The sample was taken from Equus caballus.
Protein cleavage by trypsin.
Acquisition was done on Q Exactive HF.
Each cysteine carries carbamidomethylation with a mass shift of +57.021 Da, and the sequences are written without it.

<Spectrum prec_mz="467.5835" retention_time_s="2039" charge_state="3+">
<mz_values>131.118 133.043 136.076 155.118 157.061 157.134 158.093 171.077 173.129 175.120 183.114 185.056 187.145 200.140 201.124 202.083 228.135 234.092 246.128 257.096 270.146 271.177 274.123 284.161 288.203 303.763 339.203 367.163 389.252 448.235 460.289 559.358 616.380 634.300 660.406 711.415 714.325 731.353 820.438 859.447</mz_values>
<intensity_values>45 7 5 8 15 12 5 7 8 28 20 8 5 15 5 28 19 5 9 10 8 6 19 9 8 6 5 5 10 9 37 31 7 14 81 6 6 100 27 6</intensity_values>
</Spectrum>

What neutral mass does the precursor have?
(m/z − 1.00728) × 3 = 1399.729 Da.

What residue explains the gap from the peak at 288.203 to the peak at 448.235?
Gap: 160.032 | Match: cysteine (C) with carbamidomethylation | Residue mass: 160.031

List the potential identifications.
* SNLNLKPGECLR	99%

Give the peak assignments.
imm. C(cam) (133.043), y1-17 (158.093), y1 (175.120), b2-17 (185.056), b2 (202.083), y2-17 (271.177), y2 (288.203), y3 (448.235), y5 (634.300), y6-17 (714.325), y6 (731.353), y7 (859.447)
Probable co-eluting peptide: LCTVATLR [z=2] - b2 (274.123), y3 (389.252), y4 (460.289), y5 (559.358), y6 (660.406), y7 (820.438)